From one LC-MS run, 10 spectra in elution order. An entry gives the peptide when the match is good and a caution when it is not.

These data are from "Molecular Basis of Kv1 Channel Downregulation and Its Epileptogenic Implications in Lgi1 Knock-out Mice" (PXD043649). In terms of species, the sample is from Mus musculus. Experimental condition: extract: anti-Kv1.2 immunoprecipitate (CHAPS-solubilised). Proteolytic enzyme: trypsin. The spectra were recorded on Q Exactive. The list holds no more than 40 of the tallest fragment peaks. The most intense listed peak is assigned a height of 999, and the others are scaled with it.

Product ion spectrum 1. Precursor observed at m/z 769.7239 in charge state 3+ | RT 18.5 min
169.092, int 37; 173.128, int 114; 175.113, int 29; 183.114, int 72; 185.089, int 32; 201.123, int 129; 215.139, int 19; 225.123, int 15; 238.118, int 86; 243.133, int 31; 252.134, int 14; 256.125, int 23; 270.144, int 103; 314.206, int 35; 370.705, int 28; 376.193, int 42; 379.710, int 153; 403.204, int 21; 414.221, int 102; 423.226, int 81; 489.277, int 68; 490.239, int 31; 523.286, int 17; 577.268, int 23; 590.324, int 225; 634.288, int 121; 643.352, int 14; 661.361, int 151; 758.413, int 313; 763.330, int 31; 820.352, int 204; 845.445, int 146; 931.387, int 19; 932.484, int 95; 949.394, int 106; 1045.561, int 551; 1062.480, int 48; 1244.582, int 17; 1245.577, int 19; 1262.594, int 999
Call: no reliable match

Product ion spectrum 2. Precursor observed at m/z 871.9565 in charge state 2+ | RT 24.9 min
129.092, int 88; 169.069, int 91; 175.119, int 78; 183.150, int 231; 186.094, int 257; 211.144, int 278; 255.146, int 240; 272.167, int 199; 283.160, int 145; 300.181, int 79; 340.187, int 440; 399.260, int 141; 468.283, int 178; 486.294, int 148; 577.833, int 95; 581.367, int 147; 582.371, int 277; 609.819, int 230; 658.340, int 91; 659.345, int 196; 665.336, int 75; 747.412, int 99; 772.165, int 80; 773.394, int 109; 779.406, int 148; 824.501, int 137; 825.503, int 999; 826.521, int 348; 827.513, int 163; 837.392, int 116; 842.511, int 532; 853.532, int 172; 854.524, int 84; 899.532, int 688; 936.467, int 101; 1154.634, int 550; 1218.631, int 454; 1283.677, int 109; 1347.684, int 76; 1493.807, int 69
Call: GQPLEPK(cam)VYTM(ox)GPPR (75%)
Peak labels:
- y1, 175.119
- a3, 255.146
- y2, 272.167
- y10(2+), 609.819
- y11-18(2+), 665.336
- y13-64(2+), 747.412
- y7-64, 773.394
- y13(2+), 779.406
- y7, 837.392
- y8, 936.467
- y10-64, 1154.634
- y10, 1218.631
- y11-64, 1283.677
- y11, 1347.684
- y13-64, 1493.807

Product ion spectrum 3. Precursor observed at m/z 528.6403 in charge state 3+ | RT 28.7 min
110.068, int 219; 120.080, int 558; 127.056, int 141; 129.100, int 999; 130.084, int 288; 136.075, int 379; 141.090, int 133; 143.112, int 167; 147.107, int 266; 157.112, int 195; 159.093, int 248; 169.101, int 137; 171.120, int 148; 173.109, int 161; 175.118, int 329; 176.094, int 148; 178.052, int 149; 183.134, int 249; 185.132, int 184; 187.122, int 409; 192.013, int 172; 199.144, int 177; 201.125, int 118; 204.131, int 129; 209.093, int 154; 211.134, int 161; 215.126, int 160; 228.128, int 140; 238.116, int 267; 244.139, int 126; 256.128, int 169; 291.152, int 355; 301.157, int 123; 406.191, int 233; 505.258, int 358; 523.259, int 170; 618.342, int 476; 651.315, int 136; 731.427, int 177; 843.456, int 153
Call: D(cam)KPLKDVIIVDSGK (10%); DKPLKD(cam)VIIVDSGK (10%); DK(cam)PLKDVIIVDSGK (5%)
The fragments leave the site open.
Peak labels for the first candidate:
- y1-18, 129.100
- y1-17, 130.084
- y2, 204.131
- y4, 406.191
- y5, 505.258
- y6, 618.342
- y7, 731.427

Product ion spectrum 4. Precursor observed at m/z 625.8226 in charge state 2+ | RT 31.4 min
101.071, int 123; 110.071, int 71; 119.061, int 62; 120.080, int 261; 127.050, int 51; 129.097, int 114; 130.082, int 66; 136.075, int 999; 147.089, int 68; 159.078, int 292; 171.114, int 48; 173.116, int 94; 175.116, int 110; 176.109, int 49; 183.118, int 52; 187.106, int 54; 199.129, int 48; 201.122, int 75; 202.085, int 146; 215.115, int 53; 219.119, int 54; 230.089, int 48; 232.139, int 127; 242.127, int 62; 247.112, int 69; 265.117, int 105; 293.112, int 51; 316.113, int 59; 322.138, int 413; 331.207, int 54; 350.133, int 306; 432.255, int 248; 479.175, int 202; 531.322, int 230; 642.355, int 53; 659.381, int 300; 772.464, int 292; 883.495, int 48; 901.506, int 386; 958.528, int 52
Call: YE(cam)ELQVTVGR (40%); (cam)-YEELQVTVGR (35%)
The fragments leave the site open.
Peak labels for the first candidate:
- Q immonium, 101.071
- Y immonium, 136.075
- y1, 175.116
- internal-VT, 201.122
- y2-17, 215.115
- y2, 232.139
- internal-E(cam)E, 316.113
- a2, 322.138
- y3, 331.207
- b2, 350.133
- y4, 432.255
- b3, 479.175
- y5, 531.322
- y6-17, 642.355
- y6, 659.381
- y7, 772.464
- y8-18, 883.495
- y8, 901.506

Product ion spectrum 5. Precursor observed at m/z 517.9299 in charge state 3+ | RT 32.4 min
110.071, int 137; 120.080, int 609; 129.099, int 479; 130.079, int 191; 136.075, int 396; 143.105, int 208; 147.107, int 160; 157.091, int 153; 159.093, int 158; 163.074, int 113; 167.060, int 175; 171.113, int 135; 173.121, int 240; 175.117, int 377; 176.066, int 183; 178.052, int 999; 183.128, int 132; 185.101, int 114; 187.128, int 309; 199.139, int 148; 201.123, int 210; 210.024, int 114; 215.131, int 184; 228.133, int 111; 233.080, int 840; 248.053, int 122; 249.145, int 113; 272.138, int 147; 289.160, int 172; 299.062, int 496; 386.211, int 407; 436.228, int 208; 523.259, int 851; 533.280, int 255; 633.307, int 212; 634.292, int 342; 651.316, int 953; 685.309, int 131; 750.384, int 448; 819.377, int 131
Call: VTQGTTS(fo)VVQSFNR (40%); VTQGTT(fo)SVVQSFNR (15%); VTQGT(fo)TSVVQSFNR (15%); (fo)-VTQGTTSVVQSFNR (15%)
The fragments leave the site open.
Peak labels for the first candidate:
- F immonium, 120.080
- y1, 175.117
- b2, 201.123
- internal-VQ, 228.133
- y2, 289.160
- y3, 436.228
- y4, 523.259
- y5-18, 633.307
- y5-17, 634.292
- y5, 651.316
- b7-18, 685.309
- y6, 750.384

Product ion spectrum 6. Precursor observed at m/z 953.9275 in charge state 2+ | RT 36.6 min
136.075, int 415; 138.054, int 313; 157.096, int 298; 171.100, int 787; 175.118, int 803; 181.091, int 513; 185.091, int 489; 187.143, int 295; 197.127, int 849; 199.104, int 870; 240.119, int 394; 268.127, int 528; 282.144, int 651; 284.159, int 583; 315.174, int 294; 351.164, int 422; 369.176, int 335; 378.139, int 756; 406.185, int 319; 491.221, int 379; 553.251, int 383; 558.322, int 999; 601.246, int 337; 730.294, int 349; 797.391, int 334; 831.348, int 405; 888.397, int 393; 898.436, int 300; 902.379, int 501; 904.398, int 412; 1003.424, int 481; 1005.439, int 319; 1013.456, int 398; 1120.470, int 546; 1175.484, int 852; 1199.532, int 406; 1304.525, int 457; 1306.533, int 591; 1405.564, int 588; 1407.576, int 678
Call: LN(deam)SLQTEDTATYYC(cam)AR (65%)
Peak labels:
- Y immonium, 136.075
- y1, 175.118
- y3, 406.185
- y14-17(2+), 831.348
- y7, 904.398
- y8, 1005.439
- y9, 1120.470

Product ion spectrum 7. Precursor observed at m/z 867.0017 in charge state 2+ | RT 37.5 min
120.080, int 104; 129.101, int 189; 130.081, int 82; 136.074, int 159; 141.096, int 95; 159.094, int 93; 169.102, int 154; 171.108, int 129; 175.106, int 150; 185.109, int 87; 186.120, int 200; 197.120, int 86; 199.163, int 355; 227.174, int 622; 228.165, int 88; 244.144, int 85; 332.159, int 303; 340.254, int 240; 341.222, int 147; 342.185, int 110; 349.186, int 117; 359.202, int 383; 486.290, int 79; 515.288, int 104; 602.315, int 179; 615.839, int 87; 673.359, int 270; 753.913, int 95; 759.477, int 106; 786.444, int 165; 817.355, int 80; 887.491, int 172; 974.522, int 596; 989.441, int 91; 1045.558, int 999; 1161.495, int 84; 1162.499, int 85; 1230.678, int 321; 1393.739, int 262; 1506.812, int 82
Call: LLIYK(cam)ASTLASGVPSR (90%)
Elemental formula: C78H133N21O23
Cleavages seen: 11 of 15
Order not fixed by the main ion series: G12-V13, P14-R16
Peak labels:
- Y immonium, 136.074
- b2, 227.174
- b3, 340.254
- internal-YK(cam), 349.186
- y3, 359.202
- y5, 515.288
- y6, 602.315
- y12(2+), 615.839
- y7, 673.359
- y14(2+), 753.913
- b6, 759.477
- y8, 786.444
- y9, 887.491
- y10, 974.522
- y11, 1045.558
- y12, 1230.678
- y13, 1393.739
- y14, 1506.812

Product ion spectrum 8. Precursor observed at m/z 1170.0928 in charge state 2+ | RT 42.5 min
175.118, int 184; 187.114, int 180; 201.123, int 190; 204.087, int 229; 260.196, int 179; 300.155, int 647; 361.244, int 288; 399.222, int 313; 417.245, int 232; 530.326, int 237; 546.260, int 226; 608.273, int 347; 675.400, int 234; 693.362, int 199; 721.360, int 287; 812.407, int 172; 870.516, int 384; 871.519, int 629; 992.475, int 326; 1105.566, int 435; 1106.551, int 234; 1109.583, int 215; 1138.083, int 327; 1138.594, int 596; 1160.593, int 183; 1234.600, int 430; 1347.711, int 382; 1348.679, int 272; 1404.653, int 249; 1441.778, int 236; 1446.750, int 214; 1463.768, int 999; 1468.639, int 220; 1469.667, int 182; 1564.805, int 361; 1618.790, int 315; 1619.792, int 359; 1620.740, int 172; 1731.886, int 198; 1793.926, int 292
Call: ADIVM(ox)TQTPASVSEPVGGTVTIK and a sodium ion in place of a proton (+21.982 Da), position not fixed by the fragments (40%)
Peak labels:
- y2, 260.196
- b3, 300.155
- y3, 361.244
- b4, 399.222
- b5, 546.260
- y7, 675.400
- y9, 871.519
- y11, 1109.583
- parent-64(2+), 1138.083
- parent-64(2+) isotope, 1138.594
- b14-64, 1404.653
- y15-17, 1446.750
- y15, 1463.768
- b14, 1468.639
- y16, 1564.805
- y18, 1793.926

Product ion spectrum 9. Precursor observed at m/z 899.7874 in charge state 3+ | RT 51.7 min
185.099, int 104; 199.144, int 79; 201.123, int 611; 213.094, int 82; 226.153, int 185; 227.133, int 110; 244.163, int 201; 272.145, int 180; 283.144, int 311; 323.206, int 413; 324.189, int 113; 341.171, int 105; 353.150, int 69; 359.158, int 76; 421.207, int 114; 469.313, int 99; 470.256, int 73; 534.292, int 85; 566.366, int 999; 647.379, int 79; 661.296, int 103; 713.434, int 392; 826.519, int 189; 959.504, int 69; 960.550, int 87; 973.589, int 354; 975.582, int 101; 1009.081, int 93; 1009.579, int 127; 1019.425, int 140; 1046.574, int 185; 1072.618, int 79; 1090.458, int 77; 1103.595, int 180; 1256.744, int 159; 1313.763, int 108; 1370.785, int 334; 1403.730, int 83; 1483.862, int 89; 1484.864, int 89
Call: YFPDGTVTWQVDGKPLTTGIE(cam)TSK (15%); YFPDGTVTWQVD(cam)GKPLTTGIETSK (15%); YFPDGTVTWQVDGK(cam)PLTTGIETSK (5%)
The fragments leave the site open.
Peak labels for the first candidate:
- a2, 283.144
- y17(2+), 959.504
- y10, 1103.595
- y13, 1403.730

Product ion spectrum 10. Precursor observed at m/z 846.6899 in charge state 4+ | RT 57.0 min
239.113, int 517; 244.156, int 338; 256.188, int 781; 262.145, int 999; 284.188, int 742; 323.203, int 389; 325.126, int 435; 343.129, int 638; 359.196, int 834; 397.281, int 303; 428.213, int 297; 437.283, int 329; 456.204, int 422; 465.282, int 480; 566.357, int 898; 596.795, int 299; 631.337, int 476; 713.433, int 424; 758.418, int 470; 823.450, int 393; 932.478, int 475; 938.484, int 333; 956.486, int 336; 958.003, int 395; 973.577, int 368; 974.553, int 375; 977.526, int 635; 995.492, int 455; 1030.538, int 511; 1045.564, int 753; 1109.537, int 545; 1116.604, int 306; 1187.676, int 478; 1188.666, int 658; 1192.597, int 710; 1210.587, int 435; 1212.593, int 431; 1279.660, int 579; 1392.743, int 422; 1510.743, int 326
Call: IITHPNFNGNTLDNDIM(ox)LIK(cm)LSSPATLNSR (30%)
Peak labels:
- b4, 465.282
- b11-17(2+), 596.795
- y7, 758.418
- b7, 823.450
- y9, 932.478
- y10, 1045.564